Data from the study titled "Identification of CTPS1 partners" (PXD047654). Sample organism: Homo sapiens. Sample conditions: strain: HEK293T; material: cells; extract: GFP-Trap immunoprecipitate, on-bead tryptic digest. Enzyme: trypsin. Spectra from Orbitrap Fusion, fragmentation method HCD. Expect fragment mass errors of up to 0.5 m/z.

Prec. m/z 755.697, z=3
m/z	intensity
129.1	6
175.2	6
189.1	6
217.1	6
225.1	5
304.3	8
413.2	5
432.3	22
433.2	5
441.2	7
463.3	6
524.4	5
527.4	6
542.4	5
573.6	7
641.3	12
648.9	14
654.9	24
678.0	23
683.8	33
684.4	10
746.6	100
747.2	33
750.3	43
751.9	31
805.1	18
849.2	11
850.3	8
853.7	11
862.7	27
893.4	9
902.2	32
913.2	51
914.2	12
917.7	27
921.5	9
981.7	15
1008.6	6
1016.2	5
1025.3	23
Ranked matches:
* SESHTDLTFSRELTNDERK: 90%
Modifications: none
Formula: C93H149N29O37
Calculated monoisotopic mass: 2264.0669 Da
Bond coverage: 6 of 18
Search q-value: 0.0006
Protein match: NF-kappa-B-repressing factor (NKRF, O15226)
Protein's organism: Homo sapiens
Precursor neutral mass: 2264.069 Da
Stretches of unproven order: S1-E2, L7-D16, E17-K19
Peaks accounted for: 129.1 [y1-H2O], 189.1 [a2], 217.1 [b2], 304.3 [b3], 413.2 [a4], 432.3 [y3], 433.2 [y3 13C], 441.2 [b4], 542.4 [b5], 654.9 [y16+++], 683.8 [y17+++], 805.1 [y13++], 862.7 [y14++], 913.2 [y15++], 917.7 [b16++], 981.7 [y16++ or b17++], 1016.2 [y17-H2O++], 1025.3 [y17++]